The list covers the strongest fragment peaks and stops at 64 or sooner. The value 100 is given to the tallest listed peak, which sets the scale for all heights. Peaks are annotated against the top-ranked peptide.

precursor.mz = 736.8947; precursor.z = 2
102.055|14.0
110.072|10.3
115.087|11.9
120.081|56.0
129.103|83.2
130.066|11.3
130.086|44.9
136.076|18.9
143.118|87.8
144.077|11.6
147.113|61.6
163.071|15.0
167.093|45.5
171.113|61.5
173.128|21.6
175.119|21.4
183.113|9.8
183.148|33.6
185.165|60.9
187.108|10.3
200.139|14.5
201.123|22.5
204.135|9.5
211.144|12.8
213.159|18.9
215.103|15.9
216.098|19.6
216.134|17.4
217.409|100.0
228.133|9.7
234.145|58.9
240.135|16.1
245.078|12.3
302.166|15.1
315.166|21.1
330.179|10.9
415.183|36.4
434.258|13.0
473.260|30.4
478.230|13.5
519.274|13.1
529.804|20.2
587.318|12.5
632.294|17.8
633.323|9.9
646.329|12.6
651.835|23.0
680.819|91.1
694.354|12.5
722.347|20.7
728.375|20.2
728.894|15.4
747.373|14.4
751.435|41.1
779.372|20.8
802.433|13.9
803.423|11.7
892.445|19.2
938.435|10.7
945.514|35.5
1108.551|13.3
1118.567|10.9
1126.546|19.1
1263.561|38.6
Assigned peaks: 147.11 y1, 234.15 y2, 434.26 y4, 751.44 y7, 945.51 y8, 473.26 y8^2+, 529.80 y9^2+, 587.32 y10^2+, 651.84 y11^2+, 171.11 b2, 415.18 b4, 722.35 b6, 779.37 b7, 892.45 b8, 1126.55 b10, 129.10 y1-18, 130.09 y1-17, 216.13 y2-18, 1108.55 b10-18, 143.12 a2, 694.35 a6, 728.38 p-17^2+, 173.13 int SL-28, 183.11 int SL-18, 201.12 int SL, 245.08 int ED, 102.06 Imm-E, 110.07 Imm-H, 120.08 Imm-F
Suggested sequence: AVEDIH(cam)GLFSLSK
Certainty: fairly high
PTMs: carbamidomethylation on H6; Molecular formula: C66H105N17O21; Precursor mass error: +5.3 ppm; Explained intensity: 54%; Bond coverage: 11 of 12

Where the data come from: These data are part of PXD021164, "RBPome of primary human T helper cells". Organism(s): Homo sapiens. The study maps RNA-binding proteins (the RBPome) of primary T helper cells by UV crosslinking followed by oligo-dT RNA interactome capture and orthogonal organic phase separation. This human RNA interactome capture subset compares UV-crosslinked with non-crosslinked CD4+ T cell blasts cultured under TH0 conditions from separate donors, plus one induced regulatory T cell sample. The sample: material: CD4+ T helper cells (TH0 culture); treatment: UV crosslinking; extract: oligo-dT RNA interactome capture eluate, RNase treated. Protein digestion was performed with trypsin. Spectra from Q Exactive HF, fragmentation method HCD.